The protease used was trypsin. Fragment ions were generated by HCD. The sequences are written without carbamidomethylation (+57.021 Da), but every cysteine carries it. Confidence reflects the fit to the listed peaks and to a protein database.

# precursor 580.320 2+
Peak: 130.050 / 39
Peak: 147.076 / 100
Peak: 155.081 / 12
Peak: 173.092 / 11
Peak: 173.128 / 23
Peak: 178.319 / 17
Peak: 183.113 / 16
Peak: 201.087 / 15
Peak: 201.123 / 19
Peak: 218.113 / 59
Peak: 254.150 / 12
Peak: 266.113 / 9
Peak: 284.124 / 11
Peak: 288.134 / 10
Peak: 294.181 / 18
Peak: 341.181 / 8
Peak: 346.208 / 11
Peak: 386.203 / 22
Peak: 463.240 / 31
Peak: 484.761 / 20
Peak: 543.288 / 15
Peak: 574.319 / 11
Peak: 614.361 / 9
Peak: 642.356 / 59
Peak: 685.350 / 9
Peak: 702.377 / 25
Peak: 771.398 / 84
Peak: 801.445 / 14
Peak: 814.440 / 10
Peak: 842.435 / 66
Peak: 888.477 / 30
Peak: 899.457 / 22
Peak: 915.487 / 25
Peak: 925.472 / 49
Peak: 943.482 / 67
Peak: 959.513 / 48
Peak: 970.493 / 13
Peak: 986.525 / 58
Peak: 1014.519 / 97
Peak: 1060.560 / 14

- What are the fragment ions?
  [(346.21, "y3 +AQK"), (574.32, "y5 +EV"), (702.38, "y6 +Q"), (801.45, "y7 +V"), (888.48, "y8 +S"), (959.51, "y9 +A"), (1060.56, "y10 +T"), (201.12, "b2 +VT"), (685.35, "y6-17"), (183.11, "b2-18"), (254.15, "b3-18"), (341.18, "b4-18"), (173.13, "a2"), (386.20, "int. ASVQ")]

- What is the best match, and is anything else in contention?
  VTASVQEVAQK
Probability: 99%
Next best: none close
Likely interfering peptide: RVEASVEATAQ (2+), giving y1 147.08, y2 218.11, b5 543.29, b6 642.36, b7 771.40, b8 842.44, b9 943.48, b10 1014.52